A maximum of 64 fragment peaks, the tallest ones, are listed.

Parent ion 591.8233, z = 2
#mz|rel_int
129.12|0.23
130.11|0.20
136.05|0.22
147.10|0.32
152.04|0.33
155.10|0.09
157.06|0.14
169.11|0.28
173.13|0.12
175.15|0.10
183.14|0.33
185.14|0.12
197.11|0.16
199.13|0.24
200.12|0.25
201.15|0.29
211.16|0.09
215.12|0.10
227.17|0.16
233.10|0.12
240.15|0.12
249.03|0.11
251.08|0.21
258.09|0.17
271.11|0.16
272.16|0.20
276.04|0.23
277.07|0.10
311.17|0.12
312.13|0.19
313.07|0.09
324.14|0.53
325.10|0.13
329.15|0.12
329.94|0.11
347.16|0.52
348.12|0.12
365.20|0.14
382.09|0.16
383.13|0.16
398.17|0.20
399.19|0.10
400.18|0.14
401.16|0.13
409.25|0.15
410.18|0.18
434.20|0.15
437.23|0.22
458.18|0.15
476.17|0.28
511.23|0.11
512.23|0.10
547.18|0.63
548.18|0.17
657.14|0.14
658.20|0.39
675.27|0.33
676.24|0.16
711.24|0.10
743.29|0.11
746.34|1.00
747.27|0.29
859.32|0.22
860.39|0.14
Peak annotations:
y1+	147.10
y2+	276.04
y3+	347.16
y4+	476.17
y5+	547.18
y6+	675.27
y7+	746.34
y8+	859.32
b2+	211.16
b3+	324.14
b4+	437.23
y2-H2O+	258.09
y4-H2O+	458.18
y6-NH3+	658.20
a2+	183.14
a4+	409.25
y3-H2O+ or y6-H2O++	329.15
y5+ 13C	548.18
y6+ 13C	676.24
y7+ 13C	747.27
y8+ 13C	860.39
Potential peptides:
* (-17.03)-QVLLAQAEAEK	secure, 99%
Calculated monoisotopic mass: 1181.6292 Da
Precursor error: +2.4 ppm
Share of listed intensity explained: 49%
Bonds covered: 9 of 10
Protein: Flotillin-2 (Flot2, Q60634)
Taxon: Mus musculus
Measured neutral mass: 1181.632 Da
Order taken from the database: Q1-V2

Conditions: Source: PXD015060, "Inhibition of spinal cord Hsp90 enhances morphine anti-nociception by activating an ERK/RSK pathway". The sample analysed here came from Mus musculus. Sample details: material: spinal cord lysate; extract: SDS-PAGE gel slice, in-gel trypsin digest. The instrument was Orbitrap Fusion Lumos. Low-resolution MS/MS; allow 0.5 m/z on fragment masses.